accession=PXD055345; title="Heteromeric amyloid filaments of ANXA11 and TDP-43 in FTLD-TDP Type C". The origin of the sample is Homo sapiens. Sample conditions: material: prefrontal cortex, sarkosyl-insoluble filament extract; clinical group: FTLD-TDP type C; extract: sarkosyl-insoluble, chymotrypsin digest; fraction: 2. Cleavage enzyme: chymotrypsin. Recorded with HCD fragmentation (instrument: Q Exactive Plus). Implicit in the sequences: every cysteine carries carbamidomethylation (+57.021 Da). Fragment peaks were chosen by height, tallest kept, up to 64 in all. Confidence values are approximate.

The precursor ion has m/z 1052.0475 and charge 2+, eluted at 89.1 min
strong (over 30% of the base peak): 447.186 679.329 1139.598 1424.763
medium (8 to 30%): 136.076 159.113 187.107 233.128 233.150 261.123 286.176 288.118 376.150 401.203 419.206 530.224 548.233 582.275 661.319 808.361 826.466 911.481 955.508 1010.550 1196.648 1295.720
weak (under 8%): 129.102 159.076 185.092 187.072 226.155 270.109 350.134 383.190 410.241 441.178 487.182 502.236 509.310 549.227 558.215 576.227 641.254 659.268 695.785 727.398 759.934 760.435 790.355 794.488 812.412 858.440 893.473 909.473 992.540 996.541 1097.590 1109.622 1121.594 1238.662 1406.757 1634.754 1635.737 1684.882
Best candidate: SVVPSPKVSDTVVEPYN[Deamidated]ATL, probability 98%
Calculated monoisotopic mass: 2102.0783 Da; Share of listed intensity explained: 71%; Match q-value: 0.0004; Order taken from the database: S1-V2, P4-V8, S9-D10, N17-A18, T19-L20
Explained peaks:
| m/z | ion |
|---|---|
| 233.15 | y_2+ |
| 419.21 | y_4+ |
| 582.28 | y_5+ |
| 679.33 | y_6+ |
| 808.36 | y_7+ |
| 909.47 | y_17++ |
| 187.11 | b_2+ |
| 286.18 | b_3+ |
| 794.49 | b_8+ |
| 996.54 | b_10+ |
| 1097.59 | b_11+ |
| 1196.65 | b_12+ |
| 1295.72 | b_13+ |
| 1424.76 | b_14+ |
| 1684.88 | b_16+ |
| 401.20 | y_4-H2O+ |
| 661.32 | y_6-H2O+ |
| 790.36 | y_7-H2O+ |
| 1406.76 | b_14-H2O+ |
| 159.11 | a_2+ |
| 159.08 | int. N[Deamidated]A-CO |
| 185.09 | int. PS |
| 187.07 | int. N[Deamidated]A |
| 226.16 | int. PK |
| 233.13 | int. PY-CO |
| 261.12 | int. PY |
| 270.11 | int. N[Deamidated]AT-H2O |
| 288.12 | int. N[Deamidated]AT |
| 350.13 | int. YN[Deamidated]A |
| 376.15 | int. PYN[Deamidated] |
| 410.24 | int. PSPK |
| 447.19 | int. PYN[Deamidated]A |
| 509.31 | int. PSPKV |
| 548.23 | int. PYN[Deamidated]AT |
| 136.08 | Imm-Y |